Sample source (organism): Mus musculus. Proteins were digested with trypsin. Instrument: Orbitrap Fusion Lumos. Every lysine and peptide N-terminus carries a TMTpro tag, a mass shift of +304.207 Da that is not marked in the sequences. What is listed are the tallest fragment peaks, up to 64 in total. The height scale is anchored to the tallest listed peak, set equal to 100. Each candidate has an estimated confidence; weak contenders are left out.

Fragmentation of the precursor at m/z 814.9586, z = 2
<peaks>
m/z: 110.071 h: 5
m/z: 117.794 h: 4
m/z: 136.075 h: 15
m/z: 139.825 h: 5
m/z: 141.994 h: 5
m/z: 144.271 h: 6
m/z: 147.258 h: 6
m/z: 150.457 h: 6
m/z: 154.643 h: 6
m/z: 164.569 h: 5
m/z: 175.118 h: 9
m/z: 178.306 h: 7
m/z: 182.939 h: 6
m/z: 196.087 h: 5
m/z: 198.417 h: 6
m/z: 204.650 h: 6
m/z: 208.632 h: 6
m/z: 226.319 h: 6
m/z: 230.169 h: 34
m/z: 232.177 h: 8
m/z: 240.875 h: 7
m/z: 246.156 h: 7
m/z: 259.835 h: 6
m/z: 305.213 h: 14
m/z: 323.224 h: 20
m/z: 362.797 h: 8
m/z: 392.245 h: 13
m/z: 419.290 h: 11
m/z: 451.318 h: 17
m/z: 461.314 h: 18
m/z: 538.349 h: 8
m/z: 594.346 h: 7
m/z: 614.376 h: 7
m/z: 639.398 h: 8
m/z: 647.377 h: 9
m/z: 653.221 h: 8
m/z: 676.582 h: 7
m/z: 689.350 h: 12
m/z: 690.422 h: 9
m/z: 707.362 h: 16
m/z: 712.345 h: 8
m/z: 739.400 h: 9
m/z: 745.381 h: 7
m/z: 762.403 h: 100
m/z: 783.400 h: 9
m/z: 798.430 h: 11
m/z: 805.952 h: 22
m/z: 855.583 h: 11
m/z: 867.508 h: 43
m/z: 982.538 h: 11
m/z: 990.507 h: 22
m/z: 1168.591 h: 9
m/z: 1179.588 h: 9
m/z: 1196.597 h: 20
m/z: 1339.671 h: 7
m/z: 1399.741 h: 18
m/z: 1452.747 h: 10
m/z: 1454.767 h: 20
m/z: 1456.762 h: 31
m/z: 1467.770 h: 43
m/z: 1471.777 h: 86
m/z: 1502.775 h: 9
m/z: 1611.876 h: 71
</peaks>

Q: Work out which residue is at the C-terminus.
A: Lysine, i.e. K.

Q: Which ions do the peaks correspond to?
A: {"451.318": "y1 +K", "538.349": "y2 +S", "639.398": "y3 +T", "867.508": "y5 +VE", "982.538": "y6 +D", "1168.591": "y8 +GE", "461.314": "b1 +R", "647.377": "b3 +GE", "762.403": "b4 +D", "990.507": "b6 +VE", "745.381": "b4-NH3", "805.952": "precursor-H2O++", "305.213": "tag ion"}

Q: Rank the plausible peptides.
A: RGEDVETSK
Match confidence: secure

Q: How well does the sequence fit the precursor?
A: The error is 0.0 ppm relative to the theoretical m/z of 814.9586.